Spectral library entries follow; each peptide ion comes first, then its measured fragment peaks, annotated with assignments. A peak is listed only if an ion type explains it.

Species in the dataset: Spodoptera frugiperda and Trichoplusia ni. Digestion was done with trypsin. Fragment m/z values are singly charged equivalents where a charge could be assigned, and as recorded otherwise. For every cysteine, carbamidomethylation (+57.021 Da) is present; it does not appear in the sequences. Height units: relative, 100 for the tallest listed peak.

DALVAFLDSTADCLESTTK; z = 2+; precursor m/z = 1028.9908
<pre>
120.081  20% imm. F,
129.102  6% y_1-18,
147.113  8% y_1,
159.076  8% a_2,
185.128  6% AL internal,
187.071  38% b_2,
213.159  8% LV internal,
219.113  9% AF internal,
248.160  8% y_2,
272.160  13% a_3,
284.196  9% ALV internal,
300.155  100% b_3,
318.182  6% VAF internal,
399.224  30% b_4,
436.240  26% y_4,
442.267  7% a_5,
470.262  22% b_5,
565.283  16% y_5,
617.329  10% b_6,
678.366  9% y_6,
838.396  22% y_7,
953.424  16% y_8,
1024.463  17% y_9,
1125.507  13% y_10,
1212.543  25% y_11,
1327.569  38% y_12,
1440.653  24% y_13,
1587.726  18% y_14,
1658.761  9% y_15
</pre>
Chance of being right: 0.99

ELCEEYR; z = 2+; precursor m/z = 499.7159
<pre>
133.043  87% imm. C(cam),
136.076  15% imm. Y,
158.092  13% y_1-17,
175.119  44% y_1,
215.139  76% a_2,
225.124  18% b_2-18,
262.086  10% CE-28 internal,
290.081  18% CE internal,
321.156  14% y_2-17,
338.182  79% y_2,
385.154  14% b_3-18,
419.123  14% CEE internal,
449.214  9% y_3-18,
467.225  47% y_3,
578.256  25% y_4-18,
596.267  62% y_4,
738.286  18% y_5-18,
739.272  12% y_5-17,
756.297  100% y_5
</pre>
Chance of being right: 0.99